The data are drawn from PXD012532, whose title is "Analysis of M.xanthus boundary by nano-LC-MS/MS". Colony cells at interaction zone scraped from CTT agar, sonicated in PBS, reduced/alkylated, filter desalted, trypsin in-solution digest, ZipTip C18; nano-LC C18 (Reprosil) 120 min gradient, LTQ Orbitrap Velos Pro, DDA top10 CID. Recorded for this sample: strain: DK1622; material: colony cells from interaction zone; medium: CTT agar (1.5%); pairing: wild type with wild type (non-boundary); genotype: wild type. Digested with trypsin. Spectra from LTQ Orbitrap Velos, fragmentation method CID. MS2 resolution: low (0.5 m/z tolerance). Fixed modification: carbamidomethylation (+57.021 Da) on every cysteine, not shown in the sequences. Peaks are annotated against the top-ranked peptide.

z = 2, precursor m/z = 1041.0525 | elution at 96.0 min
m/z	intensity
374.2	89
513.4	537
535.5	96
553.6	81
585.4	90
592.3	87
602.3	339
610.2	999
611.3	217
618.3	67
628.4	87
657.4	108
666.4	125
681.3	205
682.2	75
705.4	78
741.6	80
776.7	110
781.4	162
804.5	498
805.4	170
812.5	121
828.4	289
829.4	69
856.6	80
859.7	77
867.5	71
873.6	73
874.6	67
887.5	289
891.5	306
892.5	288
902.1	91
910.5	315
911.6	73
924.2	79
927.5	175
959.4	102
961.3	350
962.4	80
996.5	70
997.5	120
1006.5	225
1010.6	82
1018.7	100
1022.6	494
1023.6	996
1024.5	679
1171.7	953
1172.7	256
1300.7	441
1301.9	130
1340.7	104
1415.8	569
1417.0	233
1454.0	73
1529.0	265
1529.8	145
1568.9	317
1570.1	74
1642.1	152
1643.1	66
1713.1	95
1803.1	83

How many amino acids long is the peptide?
20 residues.

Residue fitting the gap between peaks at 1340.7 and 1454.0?
That is a gap of 113.3, so it matches leucine or isoleucine (L/I) (residue mass 113.1).

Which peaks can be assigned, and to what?
y5 = 513.4; y6 = 628.4; y7 = 741.6; y9 = 927.5; y11 = 1171.7; y12 = 1300.7; y13 = 1415.8; y14 = 1529.0; y15 = 1642.1; y16 = 1713.1; b6 = 553.6; b7 = 666.4; b8 = 781.4; b9 = 910.5; b13 = 1340.7; b14 = 1454.0; b15 = 1568.9; y15-H2O^2+ = 812.5; y19-H2O^2+ = 996.5; b6-H2O = 535.5; b9 M+1 = 911.6; y11 M+1 = 1172.7; y14 M+1 = 1529.8; y15 M+1 = 1643.1

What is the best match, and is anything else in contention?
APSIALLDEPFGELDPAGIR (very strong)

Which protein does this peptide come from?
Heme ABC exporter, ATP-binding protein CcmA (ccmA, Q1D7B6), residues 156 to 175.